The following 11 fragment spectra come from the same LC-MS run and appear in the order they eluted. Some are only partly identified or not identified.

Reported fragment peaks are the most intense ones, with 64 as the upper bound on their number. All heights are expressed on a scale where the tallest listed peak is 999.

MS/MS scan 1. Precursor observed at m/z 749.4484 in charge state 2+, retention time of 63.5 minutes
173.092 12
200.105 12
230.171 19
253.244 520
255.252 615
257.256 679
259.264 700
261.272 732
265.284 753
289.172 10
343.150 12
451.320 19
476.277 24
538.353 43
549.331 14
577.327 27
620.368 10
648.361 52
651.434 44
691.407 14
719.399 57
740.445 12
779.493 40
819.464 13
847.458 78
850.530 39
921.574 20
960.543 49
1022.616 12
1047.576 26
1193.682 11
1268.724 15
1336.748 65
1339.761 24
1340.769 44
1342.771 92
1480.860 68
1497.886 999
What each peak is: 451.320: y1 +K[TMTpro]; 538.353: y2 +S; 651.434: y3 +L; 779.493: y4 +Q; 850.530: y5 +A; 921.574: y6 +A; 1022.616: y7 +T; 476.277: b2 +[TMTpro]-GN; 577.327: b3 +T; 648.361: b4 +A; 719.399: b5 +A; 847.458: b6 +Q; 960.543: b7 +L; 1047.576: b8 +S; 549.331: a3; 620.368: a4; 691.407: a5; 819.464: a6; 740.445: parent-H2O++; 1497.886: parent
Top candidate: [TMTpro]-GNTAAQLSK[TMTpro]
P(correct): 90%
Species: Cricetulus griseus

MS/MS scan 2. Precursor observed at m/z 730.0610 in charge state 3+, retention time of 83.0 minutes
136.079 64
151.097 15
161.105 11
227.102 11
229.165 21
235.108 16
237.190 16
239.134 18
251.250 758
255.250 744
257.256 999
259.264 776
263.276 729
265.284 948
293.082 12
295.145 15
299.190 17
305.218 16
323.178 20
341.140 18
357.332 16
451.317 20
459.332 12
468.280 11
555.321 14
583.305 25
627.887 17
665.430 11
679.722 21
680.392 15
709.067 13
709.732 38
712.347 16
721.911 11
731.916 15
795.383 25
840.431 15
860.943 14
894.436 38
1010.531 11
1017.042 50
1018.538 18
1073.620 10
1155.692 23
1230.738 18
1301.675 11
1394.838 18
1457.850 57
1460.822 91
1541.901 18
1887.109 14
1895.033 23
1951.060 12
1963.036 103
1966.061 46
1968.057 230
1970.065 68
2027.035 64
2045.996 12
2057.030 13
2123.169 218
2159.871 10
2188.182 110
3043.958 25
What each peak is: 451.317: y1 +K[TMTpro]; 1230.738: y5; 468.280: b1 +[TMTpro]-Y; 583.305: b2 +D; 712.347: b3 +E; 795.383: b4-CH4SO; 2188.182: parent
Top candidate: [TMTpro]-YDEM[Oxidation]VESMK[TMTpro]K[TMTpro]
P(correct): 85%
Could also be: other 15%
Species: Cricetulus griseus

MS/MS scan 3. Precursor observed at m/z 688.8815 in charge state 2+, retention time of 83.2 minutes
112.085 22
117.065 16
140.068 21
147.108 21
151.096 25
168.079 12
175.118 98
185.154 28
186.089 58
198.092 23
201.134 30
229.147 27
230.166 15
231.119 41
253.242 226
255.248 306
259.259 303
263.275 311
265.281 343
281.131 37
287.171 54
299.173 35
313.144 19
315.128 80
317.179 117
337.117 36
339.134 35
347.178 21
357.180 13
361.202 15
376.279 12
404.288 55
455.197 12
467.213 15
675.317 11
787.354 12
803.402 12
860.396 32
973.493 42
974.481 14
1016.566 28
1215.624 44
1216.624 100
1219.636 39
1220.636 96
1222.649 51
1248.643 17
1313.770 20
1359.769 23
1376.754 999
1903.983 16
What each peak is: 175.118: y1 +R; 361.202: y2 +W; 675.317: y5 +GQE; 860.396: y7 +GQ; 973.493: y8 +L; 404.288: b1 +[TMTpro]-V; 1016.566: b7; 1376.754: parent; 112.085: immonium R-NH3
Top candidate: [TMTpro]-VLGQGQEWR
P(correct): 90%

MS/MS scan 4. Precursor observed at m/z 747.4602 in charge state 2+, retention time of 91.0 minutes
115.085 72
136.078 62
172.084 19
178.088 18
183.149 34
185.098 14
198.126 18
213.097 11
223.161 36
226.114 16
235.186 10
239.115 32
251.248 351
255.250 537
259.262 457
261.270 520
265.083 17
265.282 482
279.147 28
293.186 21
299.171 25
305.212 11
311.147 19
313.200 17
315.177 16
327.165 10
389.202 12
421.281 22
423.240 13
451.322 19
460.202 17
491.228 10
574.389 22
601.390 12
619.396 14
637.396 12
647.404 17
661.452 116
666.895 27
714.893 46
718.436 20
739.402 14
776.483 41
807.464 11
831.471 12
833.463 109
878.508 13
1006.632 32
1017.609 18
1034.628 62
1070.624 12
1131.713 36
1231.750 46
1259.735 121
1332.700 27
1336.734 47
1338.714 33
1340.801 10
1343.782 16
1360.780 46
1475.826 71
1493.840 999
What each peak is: 451.322: y1 +K[TMTpro]; 661.452: y3 +PI; 776.483: y4 +D; 647.404: b3 +[TMTpro]-TQL; 718.436: b4 +A; 833.463: b5 +D; 305.212: whole tag
Top candidate: [TMTpro]-TQLADPIK[TMTpro]
P(correct): 90%
Species: Cricetulus griseus

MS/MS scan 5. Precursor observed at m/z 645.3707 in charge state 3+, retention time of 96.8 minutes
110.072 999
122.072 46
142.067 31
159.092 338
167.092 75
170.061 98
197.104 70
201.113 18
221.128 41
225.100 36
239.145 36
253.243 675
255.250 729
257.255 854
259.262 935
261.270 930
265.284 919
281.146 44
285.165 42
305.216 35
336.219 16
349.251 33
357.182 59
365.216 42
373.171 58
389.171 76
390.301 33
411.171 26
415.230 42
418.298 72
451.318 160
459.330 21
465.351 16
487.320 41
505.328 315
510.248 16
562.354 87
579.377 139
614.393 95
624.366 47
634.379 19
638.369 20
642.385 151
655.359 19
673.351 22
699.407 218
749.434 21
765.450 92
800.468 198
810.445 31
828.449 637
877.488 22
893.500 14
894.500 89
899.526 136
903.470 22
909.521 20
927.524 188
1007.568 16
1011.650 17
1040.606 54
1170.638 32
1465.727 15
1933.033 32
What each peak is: 451.318: y1 +K[TMTpro]; 579.377: y2 +Q; 765.450: y3 +W; 894.500: y4 +E; 1007.568: y5 +L; 418.298: b1 +[TMTpro]-I; 505.328: b2 +S; 642.385: b3 +H; 699.407: b4 +G; 828.449: b5 +E; 927.524: b6 +V; 1040.606: b7 +L; 562.354: y2-NH3; 487.320: b2-H2O; 810.445: b5-H2O; 909.521: b6-H2O; 390.301: a1; 614.393: a3; 899.526: a6; 110.072: immonium H; 159.092: immonium W
Top candidate: [TMTpro]-ISHGEVLEWQK[TMTpro]
P(correct): 99%

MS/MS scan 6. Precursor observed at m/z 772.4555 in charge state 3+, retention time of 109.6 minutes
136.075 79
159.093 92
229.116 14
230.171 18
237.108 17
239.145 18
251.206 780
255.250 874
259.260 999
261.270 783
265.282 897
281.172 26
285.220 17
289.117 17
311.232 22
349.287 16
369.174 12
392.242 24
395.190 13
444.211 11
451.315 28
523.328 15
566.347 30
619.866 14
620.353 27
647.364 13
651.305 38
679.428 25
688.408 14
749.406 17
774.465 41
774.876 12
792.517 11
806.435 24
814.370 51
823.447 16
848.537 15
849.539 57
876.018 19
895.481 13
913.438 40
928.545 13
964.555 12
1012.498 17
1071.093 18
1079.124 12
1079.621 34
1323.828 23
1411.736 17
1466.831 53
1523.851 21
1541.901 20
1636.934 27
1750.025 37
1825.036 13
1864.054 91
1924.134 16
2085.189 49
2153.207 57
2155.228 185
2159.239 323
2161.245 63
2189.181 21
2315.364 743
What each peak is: 451.315: y1 +K[TMTpro]; 566.347: y2 +D; 679.428: y3 +I; 792.517: y4 +I; 849.539: y5 +G; 964.555: y6 +D; 1825.036: y11; 1924.134: y12 +V; 392.242: b1 +[TMTpro]-S; 620.353: b3 +VE; 749.406: b4 +E; 806.435: b5 +G; 619.866: b6++ +K[TMTpro]; 1466.831: b8 +ID; 1523.851: b9 +G; 1636.934: b10 +I; 1750.025: b11 +I; 2315.364: parent
Top candidate: [TMTpro]-SVEEGK[TMTpro]IDGIIDK[TMTpro]
P(correct): 90%

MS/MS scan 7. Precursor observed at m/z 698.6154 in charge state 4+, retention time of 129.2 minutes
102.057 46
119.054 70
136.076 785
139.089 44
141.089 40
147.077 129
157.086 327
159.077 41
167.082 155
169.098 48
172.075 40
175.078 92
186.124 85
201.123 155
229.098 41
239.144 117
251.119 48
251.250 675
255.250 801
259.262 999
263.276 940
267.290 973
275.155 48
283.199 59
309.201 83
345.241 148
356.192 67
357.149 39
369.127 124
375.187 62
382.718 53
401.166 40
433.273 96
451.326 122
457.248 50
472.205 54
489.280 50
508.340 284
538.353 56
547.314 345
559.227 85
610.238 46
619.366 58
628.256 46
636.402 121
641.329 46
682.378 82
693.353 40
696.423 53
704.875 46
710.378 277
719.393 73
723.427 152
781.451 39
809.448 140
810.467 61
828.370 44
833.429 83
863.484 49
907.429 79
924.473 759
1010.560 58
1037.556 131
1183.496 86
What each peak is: 451.326: y1 +K[TMTpro]; 508.340: y2 +G; 636.402: y3 +Q; 723.427: y4 +S; 810.467: y5 +S; 641.329: y10++; 433.273: b1 +[TMTpro]-Q; 547.314: b2 +N; 710.378: b3 +Y; 809.448: b4 +V; 924.473: b5 +D; 1037.556: b6 +L; 619.366: y3-NH3; 863.484: y6-H2O; 693.353: b3-NH3; 682.378: a3; 781.451: a4; 375.187: internal-SSLS; 401.166: internal-PSSE; 472.205: internal-PSSEA; 136.076: immonium Y
Top candidate: [TMTpro]-QNYVDLVSSLSPSSEASSQGK[TMTpro]
P(correct): 99%

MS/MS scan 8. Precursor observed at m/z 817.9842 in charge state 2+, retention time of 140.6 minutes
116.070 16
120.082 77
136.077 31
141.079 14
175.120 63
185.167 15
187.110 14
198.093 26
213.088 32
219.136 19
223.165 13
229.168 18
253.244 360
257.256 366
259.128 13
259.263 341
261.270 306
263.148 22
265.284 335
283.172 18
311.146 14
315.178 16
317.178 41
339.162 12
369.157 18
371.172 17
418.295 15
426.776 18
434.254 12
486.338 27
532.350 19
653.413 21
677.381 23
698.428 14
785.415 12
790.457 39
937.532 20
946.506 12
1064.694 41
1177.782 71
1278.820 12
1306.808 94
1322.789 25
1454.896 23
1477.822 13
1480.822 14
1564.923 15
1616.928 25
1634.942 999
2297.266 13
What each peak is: 175.120: y1 +R; 486.338: y4 +VLV; 698.428: y6 +PD; 434.254: b1 +[TMTpro]-E; 677.381: b4 +GSV; 790.457: b5 +L; 937.532: b6 +F; 1634.942: parent; 120.082: immonium F
Top candidate: [TMTpro]-EGSVLFPDVLVR
P(correct): 90%

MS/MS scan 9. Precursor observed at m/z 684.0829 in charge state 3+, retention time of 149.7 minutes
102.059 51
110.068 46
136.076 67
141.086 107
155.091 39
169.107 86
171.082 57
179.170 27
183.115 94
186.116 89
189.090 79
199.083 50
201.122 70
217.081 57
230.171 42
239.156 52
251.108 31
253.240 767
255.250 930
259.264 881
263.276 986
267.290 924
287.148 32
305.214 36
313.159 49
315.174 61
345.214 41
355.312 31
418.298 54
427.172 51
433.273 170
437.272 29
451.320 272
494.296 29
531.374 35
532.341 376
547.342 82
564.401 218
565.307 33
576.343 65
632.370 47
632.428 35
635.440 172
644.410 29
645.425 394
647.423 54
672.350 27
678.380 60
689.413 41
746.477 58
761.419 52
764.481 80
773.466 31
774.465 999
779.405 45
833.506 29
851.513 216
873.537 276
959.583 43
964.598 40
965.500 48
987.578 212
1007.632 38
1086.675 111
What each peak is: 451.320: y1 +K[TMTpro]; 564.401: y2 +L; 635.440: y3 +A; 764.481: y4 +E; 851.513: y5 +S; 964.598: y6 +L; 433.273: b1 +[TMTpro]-Q; 532.341: b2 +V; 645.425: b3 +L; 774.465: b4 +E; 873.537: b5 +V; 987.578: b6 +N; 746.477: y4-H2O; 833.506: y5-H2O; 959.583: a6; 305.214: whole tag
Top candidate: [TMTpro]-QVLEVNVLSEALK[TMTpro]
P(correct): 99%

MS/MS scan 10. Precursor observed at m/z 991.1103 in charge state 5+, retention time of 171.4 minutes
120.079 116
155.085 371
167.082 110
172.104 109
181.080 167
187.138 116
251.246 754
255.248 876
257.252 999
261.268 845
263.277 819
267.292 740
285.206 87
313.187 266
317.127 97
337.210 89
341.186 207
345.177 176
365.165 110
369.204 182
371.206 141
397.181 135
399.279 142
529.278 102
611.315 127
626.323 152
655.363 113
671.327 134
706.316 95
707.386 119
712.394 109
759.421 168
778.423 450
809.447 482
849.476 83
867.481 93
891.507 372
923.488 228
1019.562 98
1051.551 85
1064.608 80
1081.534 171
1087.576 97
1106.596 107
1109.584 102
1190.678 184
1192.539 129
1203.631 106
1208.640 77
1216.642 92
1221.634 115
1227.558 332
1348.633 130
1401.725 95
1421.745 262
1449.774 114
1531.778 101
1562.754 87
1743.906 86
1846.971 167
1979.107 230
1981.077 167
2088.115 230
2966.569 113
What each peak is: 712.394: y3 +TC[Carbamidomethyl]K[TMTpro]; 809.447: y4 +P; 923.488: y5 +N; 1051.551: y6 +Q; 2088.115: y16; 707.386: b4; 778.423: b5 +A; 891.507: b6 +I; 1019.562: b7 +Q; 1106.596: b8 +S; 1743.906: b14-H2O
Top candidate: [TMTpro]-DISSAIQSNPTLTELSLC[Carbamidomethyl]TNELGDPGVC[Carbamidomethyl]LVLQGLQNPTC[Carbamidomethyl]K[TMTpro]
P(correct): 90%
Species: Cricetulus griseus

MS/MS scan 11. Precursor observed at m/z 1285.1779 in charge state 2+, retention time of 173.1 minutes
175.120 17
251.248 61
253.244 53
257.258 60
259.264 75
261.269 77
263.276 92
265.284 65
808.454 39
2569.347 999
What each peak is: 175.120: y1 +R; 808.454: b4; 2569.347: parent
Top candidate: [TMTpro]-ENFIPTIVNFSAEEISDAIR
P(correct): 60%
Could also be: other 40%

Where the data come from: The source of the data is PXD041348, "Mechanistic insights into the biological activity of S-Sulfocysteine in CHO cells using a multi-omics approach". Origin (species): Cricetulus griseus. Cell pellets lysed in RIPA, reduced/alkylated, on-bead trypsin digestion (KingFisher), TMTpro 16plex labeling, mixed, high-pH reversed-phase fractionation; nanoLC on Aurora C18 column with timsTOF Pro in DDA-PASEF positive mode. Recorded for this sample: run type: fraction series; strain: CHO-K1 GS; material: cells; extract: tryptic peptides, high pH reversed-phase fraction; fraction: fraction 3. Protease for the digest: trypsin. Spectra were acquired on timsTOF Pro.